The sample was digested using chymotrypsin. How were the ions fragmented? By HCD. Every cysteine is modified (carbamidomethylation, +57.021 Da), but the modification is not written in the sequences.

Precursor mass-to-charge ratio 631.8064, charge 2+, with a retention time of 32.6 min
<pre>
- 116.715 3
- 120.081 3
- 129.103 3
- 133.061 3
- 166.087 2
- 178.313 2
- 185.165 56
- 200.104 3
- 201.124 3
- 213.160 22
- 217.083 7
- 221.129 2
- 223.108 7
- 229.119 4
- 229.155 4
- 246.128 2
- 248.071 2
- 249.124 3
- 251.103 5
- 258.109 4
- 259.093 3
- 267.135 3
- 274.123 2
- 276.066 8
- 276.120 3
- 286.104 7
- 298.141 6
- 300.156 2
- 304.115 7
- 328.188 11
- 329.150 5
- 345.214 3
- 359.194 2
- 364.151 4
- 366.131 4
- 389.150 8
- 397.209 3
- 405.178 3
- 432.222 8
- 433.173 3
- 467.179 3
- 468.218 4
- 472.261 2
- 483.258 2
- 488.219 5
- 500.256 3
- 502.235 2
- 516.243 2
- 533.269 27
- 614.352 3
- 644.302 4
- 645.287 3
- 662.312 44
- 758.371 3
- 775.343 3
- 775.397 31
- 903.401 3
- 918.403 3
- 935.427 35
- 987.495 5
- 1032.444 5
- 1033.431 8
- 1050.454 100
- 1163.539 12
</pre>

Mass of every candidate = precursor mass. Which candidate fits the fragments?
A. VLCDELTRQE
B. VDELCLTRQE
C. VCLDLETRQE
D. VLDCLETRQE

Answer: D (VLDCLETRQE). Number of matched b and y ions: 9 for A, 5 for B, 8 for C and 13 for D.

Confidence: 0.99
Peak labels: 185.165 is a2, 201.124 is LD-CO internal, 213.160 is b2, 229.119 is LD internal, 246.128 is CL-CO internal, 248.071 is DC-CO internal, 258.109 is y2-H2O, 259.093 is y2-NH3, 274.123 is CL internal, 276.066 is DC internal, 276.120 is y2, 328.188 is b3, 389.150 is LDC internal, 432.222 is y3, 468.218 is y7²⁺, 488.219 is b4, 502.235 is LDCL internal, 516.243 is y4-NH3, 533.269 is y4, 644.302 is y5-H2O, 645.287 is y5-NH3, 662.312 is y5, 758.371 is y6-NH3, 775.397 is y6, 918.403 is y7-NH3, 935.427 is y7, 987.495 is b8, 1032.444 is y8-H2O, 1033.431 is y8-NH3, 1050.454 is y8, 1163.539 is y9